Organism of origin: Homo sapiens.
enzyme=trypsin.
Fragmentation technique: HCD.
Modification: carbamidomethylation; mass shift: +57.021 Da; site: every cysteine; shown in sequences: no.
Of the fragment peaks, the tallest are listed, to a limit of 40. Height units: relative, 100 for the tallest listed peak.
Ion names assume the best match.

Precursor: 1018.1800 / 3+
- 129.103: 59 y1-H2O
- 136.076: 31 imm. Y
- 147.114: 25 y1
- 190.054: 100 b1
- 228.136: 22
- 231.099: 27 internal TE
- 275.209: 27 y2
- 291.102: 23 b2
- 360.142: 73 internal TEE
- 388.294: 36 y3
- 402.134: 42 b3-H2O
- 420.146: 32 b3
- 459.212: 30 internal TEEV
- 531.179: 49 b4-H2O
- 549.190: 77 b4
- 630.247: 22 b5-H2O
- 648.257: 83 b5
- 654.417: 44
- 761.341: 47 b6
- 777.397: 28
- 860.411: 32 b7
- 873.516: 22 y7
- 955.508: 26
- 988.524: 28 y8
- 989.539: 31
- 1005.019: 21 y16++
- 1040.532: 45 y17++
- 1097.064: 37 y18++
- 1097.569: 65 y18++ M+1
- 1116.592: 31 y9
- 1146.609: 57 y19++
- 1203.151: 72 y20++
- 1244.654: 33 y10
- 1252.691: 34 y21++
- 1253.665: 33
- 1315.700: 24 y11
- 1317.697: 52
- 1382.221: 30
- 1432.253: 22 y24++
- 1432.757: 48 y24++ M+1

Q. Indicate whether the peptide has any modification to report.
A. Yes, it bears acetylation on the N-terminus and oxidation on M1.

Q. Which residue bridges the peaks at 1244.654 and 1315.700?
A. The peaks are 71.046 apart, matching alanine (A) with residue mass 71.037.

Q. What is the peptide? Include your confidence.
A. [Acetyl]-M[Oxidation]TEEVIVIAKWDYTAQQDQELDIKK (prob. 99%)

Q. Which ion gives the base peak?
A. m/z 190.054 corresponds to b1, i.e. the first residue (M), charge 1+.